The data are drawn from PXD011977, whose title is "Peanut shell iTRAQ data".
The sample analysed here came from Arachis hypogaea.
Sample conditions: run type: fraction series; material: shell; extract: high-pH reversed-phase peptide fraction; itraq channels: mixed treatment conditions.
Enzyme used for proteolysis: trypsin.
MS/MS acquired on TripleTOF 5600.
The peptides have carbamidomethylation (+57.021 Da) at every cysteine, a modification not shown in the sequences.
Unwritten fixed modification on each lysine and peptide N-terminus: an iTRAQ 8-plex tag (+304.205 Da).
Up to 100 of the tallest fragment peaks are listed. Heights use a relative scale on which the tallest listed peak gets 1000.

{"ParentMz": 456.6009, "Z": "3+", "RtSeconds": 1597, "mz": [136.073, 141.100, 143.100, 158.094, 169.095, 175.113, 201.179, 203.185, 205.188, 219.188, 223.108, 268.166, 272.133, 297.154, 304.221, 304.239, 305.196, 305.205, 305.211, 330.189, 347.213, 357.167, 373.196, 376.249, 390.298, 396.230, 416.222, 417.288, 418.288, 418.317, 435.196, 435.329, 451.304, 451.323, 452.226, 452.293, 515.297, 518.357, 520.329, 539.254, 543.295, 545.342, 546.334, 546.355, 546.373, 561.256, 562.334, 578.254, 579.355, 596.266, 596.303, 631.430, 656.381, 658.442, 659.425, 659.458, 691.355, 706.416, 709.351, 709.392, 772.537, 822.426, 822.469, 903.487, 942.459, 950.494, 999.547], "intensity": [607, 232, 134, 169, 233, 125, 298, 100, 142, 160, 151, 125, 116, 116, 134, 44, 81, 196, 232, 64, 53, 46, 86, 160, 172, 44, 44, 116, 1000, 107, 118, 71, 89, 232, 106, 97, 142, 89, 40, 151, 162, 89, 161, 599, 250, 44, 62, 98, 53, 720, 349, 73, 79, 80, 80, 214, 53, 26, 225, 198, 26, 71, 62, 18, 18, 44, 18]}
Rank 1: IQIIGSYGGR, probability 99%
Calculated monoisotopic mass: 1366.7876 Da; Backbone bonds with an ion: 6 of 9; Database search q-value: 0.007; Residues the ladder does not order: Y7-R10
Peaks accounted for:
* 452.226 = y4
* 539.254 = y5
* 709.351 = y7
* 950.494 = y9
* 546.355 = b2
* 772.537 = b4
* 158.094 = y1-NH3
* 272.133 = y3-NH3
* 435.196 = y4-NH3
* 691.355 = y7-H2O
* 390.298 = a1
* 518.357 = a2
* 136.073 = immonium Y
* 305.211 = tag ion